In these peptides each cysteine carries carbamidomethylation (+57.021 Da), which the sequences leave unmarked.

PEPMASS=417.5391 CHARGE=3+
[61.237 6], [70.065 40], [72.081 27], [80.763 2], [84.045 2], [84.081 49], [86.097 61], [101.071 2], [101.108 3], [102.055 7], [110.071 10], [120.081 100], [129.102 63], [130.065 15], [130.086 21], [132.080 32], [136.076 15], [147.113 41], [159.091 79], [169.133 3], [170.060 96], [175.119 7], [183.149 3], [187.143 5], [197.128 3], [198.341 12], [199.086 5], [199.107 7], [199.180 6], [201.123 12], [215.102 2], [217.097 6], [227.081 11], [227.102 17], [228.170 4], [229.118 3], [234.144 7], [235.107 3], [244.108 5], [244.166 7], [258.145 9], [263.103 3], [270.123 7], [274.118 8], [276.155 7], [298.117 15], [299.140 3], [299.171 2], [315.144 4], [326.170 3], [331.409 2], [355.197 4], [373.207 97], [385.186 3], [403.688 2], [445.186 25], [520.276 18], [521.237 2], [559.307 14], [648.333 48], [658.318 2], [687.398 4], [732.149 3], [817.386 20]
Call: FDWDKPVESK
Est. probability: 99%
Modifications: none
Matched intensity: 42%
Bond coverage: 5 of 9
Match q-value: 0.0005
Protein match: NADH dehydrogenase [ubiquinone] 1 alpha subcomplex subunit 7 (C4Q2F9)
Residues: 105-114
Protein's organism: Schistosoma mansoni
Neutral mass: 1249.595 Da
Fragment annotation: imm P 70.07, imm V 72.08, imm E-H2O 84.05, imm K-NH3 84.08, imm K 101.11, imm E 102.06, imm F 120.08, y1-H2O+ 129.10, y1-NH3+ 130.09, y1+ 147.11, imm W 159.09, y2+ 234.14, a2+ 235.11, b2+ 263.10, int(PVE) 326.17, y5+ 559.31, y6+ 687.40
Probably co-isolated: WGAFPEK, charge 2, m/z 417.71; its peaks: b2+ 244.11, y2+ 276.16, b3+ 315.14, y3+ 373.21, y4+ 520.28, y6+ 648.33

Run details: The biological source of the sample is Schistosoma mansoni. Sample details: material: esophageal fragment of adult worm; time: adult, 45 days after mouse infection. The digesting enzyme was trypsin. Acquired on Q Exactive HF.